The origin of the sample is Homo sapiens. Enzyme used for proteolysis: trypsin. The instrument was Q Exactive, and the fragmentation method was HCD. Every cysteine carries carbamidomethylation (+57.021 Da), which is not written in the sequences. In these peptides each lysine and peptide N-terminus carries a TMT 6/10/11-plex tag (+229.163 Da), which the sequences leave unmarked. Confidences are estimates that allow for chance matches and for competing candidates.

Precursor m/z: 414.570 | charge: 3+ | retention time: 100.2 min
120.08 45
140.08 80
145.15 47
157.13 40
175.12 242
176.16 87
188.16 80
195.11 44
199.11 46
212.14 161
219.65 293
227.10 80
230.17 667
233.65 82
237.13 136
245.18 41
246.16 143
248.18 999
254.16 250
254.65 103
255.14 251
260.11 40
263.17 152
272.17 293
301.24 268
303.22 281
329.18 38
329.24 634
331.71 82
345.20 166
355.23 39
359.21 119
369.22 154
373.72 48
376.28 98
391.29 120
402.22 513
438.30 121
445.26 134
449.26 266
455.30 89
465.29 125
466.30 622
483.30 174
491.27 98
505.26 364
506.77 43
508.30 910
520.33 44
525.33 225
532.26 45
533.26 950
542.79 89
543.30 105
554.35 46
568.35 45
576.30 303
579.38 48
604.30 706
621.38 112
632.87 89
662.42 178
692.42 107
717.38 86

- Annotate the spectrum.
  y1: 175.12
y2: 272.17
y4: 525.33
y4++: 263.17
y6++: 355.23
y8++: 449.26
b1: 345.20
b2: 402.22
b3: 533.26
b4: 604.30
b5: 717.38
y2-H2O: 254.16
y2-NH3: 255.14
y4-NH3: 508.30
y4-NH3++: 254.65
y5-NH3: 621.38
y6-NH3: 692.42
a3: 505.26
a4: 576.30
internal GMA: 260.11
whole tag: 230.17

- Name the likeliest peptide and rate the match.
  DGMALPRPR - secure

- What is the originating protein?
  Major vault protein (MVP, Q14764), residues 615 to 623.